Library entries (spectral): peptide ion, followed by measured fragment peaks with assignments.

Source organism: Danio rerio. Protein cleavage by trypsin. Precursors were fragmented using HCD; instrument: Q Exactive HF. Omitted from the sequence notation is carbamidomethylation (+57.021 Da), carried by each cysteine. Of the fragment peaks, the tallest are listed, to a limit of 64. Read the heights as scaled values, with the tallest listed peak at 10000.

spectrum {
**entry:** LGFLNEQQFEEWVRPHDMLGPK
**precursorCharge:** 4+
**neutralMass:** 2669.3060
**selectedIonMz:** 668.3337
m/z	norm. int.	label
147.114	804	y1
159.092	931	imm W
171.113	1242	b2
173.128	1417
185.165	9897
201.124	945
213.160	5215
228.135	893	internal LN
233.165	1166
240.098	1034
244.094	1107	internal NE
244.167	763	y2
282.181	754
300.194	1107
301.188	1105	y3
303.970	1505
304.011	898
318.182	3125	b3
319.195	1846
341.017	989
355.070	1478
359.027	2922
361.024	853
403.268	989	a4
414.273	698	y4
429.089	1145
430.089	2050
431.265	734	b4
454.167	942
525.776	1096	y9 2+
528.276	1117	b5-NH3
545.310	2245	b5
575.314	1189	y10 2+
598.897	836
614.927	1639
617.635	705
617.970	956
660.338	1193	y6
689.986	686
724.368	900	y12-NH3 2+
730.344	920
732.872	4646	y12 2+
734.360	709
788.392	1113	y13-H2O 2+
797.393	5674	y7
807.456	911
870.929	6978	y14 2+
894.446	884	y8
896.441	684
922.477	3169
925.964	976	y15-H2O 2+
926.448	2224	y15-NH3 2+
930.472	848	b8
934.956	1965	y15 2+
935.459	2871	y15 2+ M+1
981.469	891
990.470	1368	y16-NH3 2+
998.987	1213	y16 2+
1035.569	1050
1036.575	1140
1063.517	950	b17 2+
1069.012	939
1120.543	909	y18 2+
1122.605	10000
}
Match confidence: 99%

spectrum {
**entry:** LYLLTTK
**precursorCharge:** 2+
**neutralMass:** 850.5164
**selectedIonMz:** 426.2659
m/z	norm. int.	label
147.113	1295	y1
173.128	2098
184.134	1254
198.128	10000
202.107	2144
221.127	1201
228.196	3318
230.202	1254
248.161	1628	y2
249.161	6616	a2
277.155	1958	b2
278.085	1619
303.991	7319
349.209	3025	y3
371.237	1279
384.737	1923
408.111	2477
462.293	2280	y4
575.374	9429	y5
650.383	1260
689.539	2346
738.436	3777	y6
}
Match confidence: 99%

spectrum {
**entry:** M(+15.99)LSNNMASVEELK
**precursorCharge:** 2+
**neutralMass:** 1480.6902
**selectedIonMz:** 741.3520
m/z	norm. int.	label
147.113	1229	y1
149.045	1838
167.056	1121
169.134	1092
221.085	1276
225.043	866
233.132	5107	a2
239.094	1165
260.198	1483	y2
261.128	2185	b2
281.052	3054
299.062	10000
303.965	1984
304.010	3000
341.020	1376
344.978	1827
355.070	2484
359.028	4802
381.157	797
415.037	3682
468.293	2849
599.624	747
622.594	844
689.642	1667
704.388	1887	y6
705.927	1037
734.385	784
775.419	2073	y7
882.513	911
1020.511	1428	y9
1034.760	889
1134.542	1418	y10
1221.565	3608	y11
}
Match confidence: 99%

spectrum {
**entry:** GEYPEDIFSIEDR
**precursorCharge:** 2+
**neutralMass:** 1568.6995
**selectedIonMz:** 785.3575
m/z	norm. int.	label
141.066	315
159.077	676	a2
159.090	119
175.119	1366	y1
175.134	137
187.071	1698	b2
187.089	143
199.107	1097	internal PE-CO
227.102	1997	internal PE
229.120	147	internal DI
233.129	337	internal YP-CO
261.124	319	internal YP
290.145	1103	y2
293.113	116	internal EY
296.547	125
303.993	614
305.114	347
322.137	106	a3
342.130	3176	internal PED
343.128	250
350.133	742	b3
390.167	283	internal EYP
402.166	119	y3-NH3
410.419	115
419.189	1078	y3
427.218	1128
447.188	196	b4
455.213	1349	internal PEDI
505.192	504	internal YPED
516.485	109
532.271	873	y4
574.286	339
575.301	133
576.230	140	b5
590.279	175
592.783	120
601.789	754	y10-H2O 2+
602.281	933	y5-NH3
610.705	174
610.793	10000	y10 2+
610.958	144
611.785	125
618.277	314
619.303	3386	y5
673.245	189	b6-H2O
690.748	164
692.324	3079	y11 2+
749.364	164
766.372	6333	y6
776.347	295	parent-H2O 2+
776.860	179
804.345	341	b7
879.457	2334	y7
994.483	3782	y8
1105.508	203	y9-H2O
1123.524	2456	y9
1202.572	304	y10-H2O
1220.255	268
1220.578	8882	y10
1220.904	156
1383.643	427	y11
}
Match confidence: 99%